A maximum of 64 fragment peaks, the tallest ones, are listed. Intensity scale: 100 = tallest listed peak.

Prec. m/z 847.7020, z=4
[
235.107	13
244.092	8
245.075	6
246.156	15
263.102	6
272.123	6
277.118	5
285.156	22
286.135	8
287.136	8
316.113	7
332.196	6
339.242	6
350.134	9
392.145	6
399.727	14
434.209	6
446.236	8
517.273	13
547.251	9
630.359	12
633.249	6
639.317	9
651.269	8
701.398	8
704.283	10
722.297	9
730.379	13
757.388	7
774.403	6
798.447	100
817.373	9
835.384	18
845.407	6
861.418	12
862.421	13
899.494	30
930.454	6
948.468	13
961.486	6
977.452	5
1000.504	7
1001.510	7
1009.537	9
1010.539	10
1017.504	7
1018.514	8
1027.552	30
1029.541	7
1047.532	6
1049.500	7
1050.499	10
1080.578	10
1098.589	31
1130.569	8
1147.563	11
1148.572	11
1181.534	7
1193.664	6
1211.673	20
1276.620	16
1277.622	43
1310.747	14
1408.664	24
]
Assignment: AYDEATALLVGDALQSQAFIVLAQTPALAAEAR - firm, 99%
Elemental formula: C151H243N39O49
Bonds covered: 17 of 32
Species: Cupriavidus metallidurans
Order not shown by the fragments: A1-Y2, E4-A7, G11-I20, A30-E31, A32-R33
Assigned peaks:
[
235.107	13 <b(2)+>
244.092	8 <internal GDA>
245.075	6 <internal DE>
246.156	15 <y(2)+>
263.102	6 <?>
272.123	6 <internal VGD>
277.118	5 <?>
285.156	22 <?>
286.135	8 <?>
287.136	8 <internal SQA>
316.113	7 <internal DEA>
332.196	6 <internal AFI>
339.242	6 <?>
350.134	9 <b(3)+>
392.145	6 <?>
399.727	14 <y(8)++>
434.209	6 <?>
446.236	8 <y(4)+>
517.273	13 <y(5)+>
547.251	9 <?>
630.359	12 <y(6)+>
633.249	6 <b(6)-H2O+>
639.317	9 <?>
651.269	8 <?>
701.398	8 <y(7)+>
704.283	10 <b(7)-H2O+>
722.297	9 <b(7)+>
730.379	13 <?>
757.388	7 <?>
774.403	6 <?>
798.447	100 <y(8)+>
817.373	9 <b(8)-H2O+>
835.384	18 <b(8)+>
845.407	6 <?>
861.418	12 <?>
862.421	13 <?>
899.494	30 <y(9)+>
930.454	6 <b(9)-H2O+>
948.468	13 <b(9)+>
961.486	6 <?>
977.452	5 <?>
1000.504	7 <?>
1001.510	7 <?>
1009.537	9 <y(10)-H2O+>
1010.539	10 <y(10)-H2O+ 13C>
1017.504	7 <?>
1018.514	8 <?>
1027.552	30 <y(10)+>
1029.541	7 <?>
1047.532	6 <b(10)+>
1049.500	7 <?>
1050.499	10 <?>
1080.578	10 <y(11)-H2O+>
1098.589	31 <y(11)+>
1130.569	8 <?>
1147.563	11 <?>
1148.572	11 <?>
1181.534	7 <?>
1193.664	6 <y(12)-H2O+>
1211.673	20 <y(12)+>
1276.620	16 <?>
1277.622	43 <?>
1310.747	14 <y(13)+>
1408.664	24 <?>
]

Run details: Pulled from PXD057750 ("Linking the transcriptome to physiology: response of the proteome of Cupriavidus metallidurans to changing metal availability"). Source organism: Cupriavidus metallidurans CH34. Recorded for this sample: medium: Tris-buffered mineral salt medium with sodium gluconate. The digesting enzyme was trypsin. Tandem mass spectra were obtained on Orbitrap Exploris 480 by means of HCD fragmentation.